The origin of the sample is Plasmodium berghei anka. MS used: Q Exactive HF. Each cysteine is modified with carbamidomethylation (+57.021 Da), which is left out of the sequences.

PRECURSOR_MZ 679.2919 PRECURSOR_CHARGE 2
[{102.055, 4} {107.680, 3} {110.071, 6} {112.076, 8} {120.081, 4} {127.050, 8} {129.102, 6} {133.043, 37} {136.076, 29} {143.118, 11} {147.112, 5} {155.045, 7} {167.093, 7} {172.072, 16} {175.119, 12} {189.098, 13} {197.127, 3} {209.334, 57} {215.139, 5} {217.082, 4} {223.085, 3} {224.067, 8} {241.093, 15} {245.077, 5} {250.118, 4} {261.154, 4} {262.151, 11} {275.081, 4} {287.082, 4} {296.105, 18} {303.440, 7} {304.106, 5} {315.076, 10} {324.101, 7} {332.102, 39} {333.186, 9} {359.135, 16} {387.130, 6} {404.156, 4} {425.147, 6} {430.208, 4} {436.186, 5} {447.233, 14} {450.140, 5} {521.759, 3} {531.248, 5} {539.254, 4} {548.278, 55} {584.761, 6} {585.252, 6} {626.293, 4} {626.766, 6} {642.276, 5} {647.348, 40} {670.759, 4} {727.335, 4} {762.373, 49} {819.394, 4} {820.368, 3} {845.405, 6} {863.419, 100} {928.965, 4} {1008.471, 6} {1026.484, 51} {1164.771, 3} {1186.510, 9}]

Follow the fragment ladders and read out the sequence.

The precursor has m/z 679.2919 and charge 2+, which gives a neutral mass of 1356.569 Da.

y ladder as read from the C-terminus, with water plus a proton (19.018) as the base:
y1 175.119: +156.101 = R
y2 262.151: +87.032 = S
y3 333.186: +71.035 = A
y4 447.233: +114.047 = N
y5 548.278: +101.045 = T
y6 647.348: +99.070 = V
y7 762.373: +115.025 = D
y8 863.419: +101.046 = T
y9 1026.484: +163.065 = Y
y10 1186.510: +160.026 = C(+57.02)
The gap from the last y ion to the whole peptide (MH+) is 171.07, which corresponds to perhaps G + N (order unknown)

Here is the b series, read from the N-terminus and starting from a proton (1.007):
b2 172.072: +171.065 = perhaps G + N (order unknown)
b3 332.102: +160.030 = C(+57.02)

That gives {171.065}CYTDVTNASR; these steps do not settle the rest.

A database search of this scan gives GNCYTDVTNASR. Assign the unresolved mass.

- GN: calculated 171.064, observed 171.065
Calculated mass 1356.573 Da; observed 1356.569 Da.

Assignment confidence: confident
Peak identities:
863.419	y_8
548.278	y_5
1026.484	y_9
762.373	y_7
647.348	y_6
332.102	b_3
133.043	C(cam) immonium
136.076	Y immonium
296.105	internal-CY-CO
172.072	b_2
447.233	y_4
175.119	y_1
262.151	y_2
315.076	b_3-NH3
333.186	y_3
1186.510	y_10
324.101	internal-CY
155.045	b_2-NH3
425.147	internal-CYT
1008.471	y_9-H2O
585.252	y_10-NH3²⁺
845.405	y_8-H2O
584.761	y_10-H2O²⁺
531.248	y_5-NH3
304.106	a_3
642.276	y_11-NH3²⁺
430.208	y_4-NH3
275.081	internal-NC
217.082	internal-TD